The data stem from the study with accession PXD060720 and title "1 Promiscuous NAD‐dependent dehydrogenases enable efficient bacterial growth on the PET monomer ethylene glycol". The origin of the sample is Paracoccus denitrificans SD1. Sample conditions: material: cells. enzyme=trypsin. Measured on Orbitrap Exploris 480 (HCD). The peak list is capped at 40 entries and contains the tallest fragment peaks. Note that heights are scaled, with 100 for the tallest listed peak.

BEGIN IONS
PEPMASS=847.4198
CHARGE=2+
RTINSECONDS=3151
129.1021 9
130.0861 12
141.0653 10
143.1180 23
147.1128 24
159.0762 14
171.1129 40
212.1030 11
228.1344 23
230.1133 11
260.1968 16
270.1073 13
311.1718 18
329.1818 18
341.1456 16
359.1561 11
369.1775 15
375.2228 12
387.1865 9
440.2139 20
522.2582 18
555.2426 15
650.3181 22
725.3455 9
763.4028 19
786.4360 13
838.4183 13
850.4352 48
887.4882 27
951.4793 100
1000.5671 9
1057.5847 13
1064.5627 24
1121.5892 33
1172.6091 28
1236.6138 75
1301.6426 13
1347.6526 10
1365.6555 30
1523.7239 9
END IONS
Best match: VAGTEN[+0.9840]GITSLQM[+15.9949]DIK
How sure: very high, 99%
Other possibilities: none
PTMs: deamidation on N6 and oxidation on M13
Molecular formula: C70H120N18O28S
Calculated monoisotopic mass: 1692.8240 Da
Precursor error: +0.6 ppm
Matched intensity: 93%
Bond coverage: 14 of 15
Stretches of unproven order: V1-A2
Peaks accounted for:
  129.1021 y1-H2O
  130.0861 y1-NH3
  141.0653 int(GT-H2O)
  143.1180 a2
  147.1128 y1
  159.0762 int(GT)
  171.1129 b2
  212.1030 int(AGT-H2O)
  228.1344 b3
  230.1133 int(AGT)
  260.1968 y2
  311.1718 b4-H2O
  329.1818 b4
  359.1561 int(AGTE)
  375.2228 y3
  387.1865 int(N[+0.9840]GIT)
  440.2139 b5-H2O
  522.2582 y4
  555.2426 b6-H2O
  650.3181 y5
  725.3455 b8-H2O
  763.4028 y6
  786.4360 y7-CH4SO
  838.4183 parent-H2O++
  850.4352 y7
  887.4882 y8-CH4SO
  951.4793 y8
  1000.5671 y9-CH4SO
  1057.5847 y10-CH4SO
  1064.5627 y9
  1121.5892 y10
  1172.6091 y11-CH4SO
  1236.6138 y11
  1347.6526 y12-H2O
  1365.6555 y12
  1523.7239 y14